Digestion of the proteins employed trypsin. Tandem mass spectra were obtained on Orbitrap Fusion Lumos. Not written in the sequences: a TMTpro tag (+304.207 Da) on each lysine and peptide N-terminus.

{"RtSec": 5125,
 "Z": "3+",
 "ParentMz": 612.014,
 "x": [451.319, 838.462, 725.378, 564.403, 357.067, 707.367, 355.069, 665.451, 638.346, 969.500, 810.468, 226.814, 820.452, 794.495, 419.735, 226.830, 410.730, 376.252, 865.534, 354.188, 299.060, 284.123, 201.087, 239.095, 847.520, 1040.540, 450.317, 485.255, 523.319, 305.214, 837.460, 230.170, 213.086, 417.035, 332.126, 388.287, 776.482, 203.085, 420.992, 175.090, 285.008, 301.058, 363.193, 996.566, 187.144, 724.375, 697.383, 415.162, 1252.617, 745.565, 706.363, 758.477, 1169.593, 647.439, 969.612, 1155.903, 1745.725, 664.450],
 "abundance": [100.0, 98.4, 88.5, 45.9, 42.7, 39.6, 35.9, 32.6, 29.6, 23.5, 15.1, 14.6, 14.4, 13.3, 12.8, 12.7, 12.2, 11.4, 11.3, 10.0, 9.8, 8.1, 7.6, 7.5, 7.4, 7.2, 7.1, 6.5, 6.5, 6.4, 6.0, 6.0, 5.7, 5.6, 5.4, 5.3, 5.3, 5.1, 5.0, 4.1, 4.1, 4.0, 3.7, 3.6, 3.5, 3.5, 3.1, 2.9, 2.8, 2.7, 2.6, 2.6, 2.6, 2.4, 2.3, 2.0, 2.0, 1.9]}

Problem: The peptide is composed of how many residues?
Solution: 11 residues long.

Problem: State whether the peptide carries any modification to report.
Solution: Modifications to report: none.

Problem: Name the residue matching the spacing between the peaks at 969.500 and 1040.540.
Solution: Observed 71.040, residue mass 71.037, matched to alanine (A).

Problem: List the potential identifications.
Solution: {"AFDSIMAETLK": "99%"}

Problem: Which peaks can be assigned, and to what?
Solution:
internal-MA-CO	175.090
internal-AE	201.087
internal-MA	203.085
tag ion	305.214
internal-MAE	332.126
b1	376.252
y1	451.319
b2	523.319
y2	564.403
b3	638.346
y3-H2O	647.439
y3	665.451
a4	697.383
b4-H2O	707.367
b4	725.378
y4-H2O	776.482
y4	794.495
a5	810.468
b5-H2O	820.452
b5	838.462
y5-H2O	847.520
y5	865.534
b6	969.500
y6	996.566
b7	1040.540
b9-H2O	1252.617

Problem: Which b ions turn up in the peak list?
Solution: b1, b2, b3, b4, b5, b6 and b7.

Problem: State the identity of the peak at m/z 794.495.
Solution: The annotation at m/z 794.495 is y4, which stands for the last 4 residues (ETLK), charge 1+.